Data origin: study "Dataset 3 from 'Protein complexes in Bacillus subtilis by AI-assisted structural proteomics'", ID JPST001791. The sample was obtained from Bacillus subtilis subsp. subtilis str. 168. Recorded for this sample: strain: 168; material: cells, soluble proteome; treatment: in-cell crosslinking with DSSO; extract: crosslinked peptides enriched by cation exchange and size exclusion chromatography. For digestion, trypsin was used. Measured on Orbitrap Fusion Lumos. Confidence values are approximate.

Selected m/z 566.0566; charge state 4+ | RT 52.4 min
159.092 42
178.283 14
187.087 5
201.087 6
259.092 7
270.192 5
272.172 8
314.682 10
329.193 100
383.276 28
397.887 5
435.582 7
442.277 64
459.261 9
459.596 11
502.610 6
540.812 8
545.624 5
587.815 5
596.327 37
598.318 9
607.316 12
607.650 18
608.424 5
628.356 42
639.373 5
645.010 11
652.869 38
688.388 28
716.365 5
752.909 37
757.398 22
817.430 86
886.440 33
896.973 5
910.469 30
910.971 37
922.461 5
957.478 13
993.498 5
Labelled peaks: {"y_3": 329.193, "b_14^2+": 817.430, "y_4": 442.277, "y_5": 628.356, "imm. W": 159.092, "b_11^2+": 652.869, "b_15^2+ isotope": 910.971, "b_10^2+": 596.327, "b_13^2+": 752.909, "y_7": 886.440, "b_15^2+": 910.469, "b_3": 383.276, "b_12^2+": 688.388, "y_6": 757.398, "b_15^3+ isotope": 607.650, "y_8": 957.478, "b_15^3+": 607.316, "b_12^3+ isotope": 459.596, "b_16^3+": 645.010, "y_5^2+": 314.682, "b_12^3+": 459.261, "y_2": 272.172, "b_11^3+": 435.582, "int(EE)": 259.092, "int(AE)": 201.087, "b_10^3+": 397.887, "b_10-NH3^2+": 587.815, "b_2": 270.192, "b_5": 608.424}
ID: RLLPKPDQDQLAEEWIGPR, probability 0.99
Modified residues: none
Explained intensity: 91%
Backbone bonds with an ion: 11 of 18
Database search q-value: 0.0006
Source protein: Surfactin synthase subunit 3 (srfAC, Q08787)
Position in protein: 952-970
Neutral mass: 2260.197 Da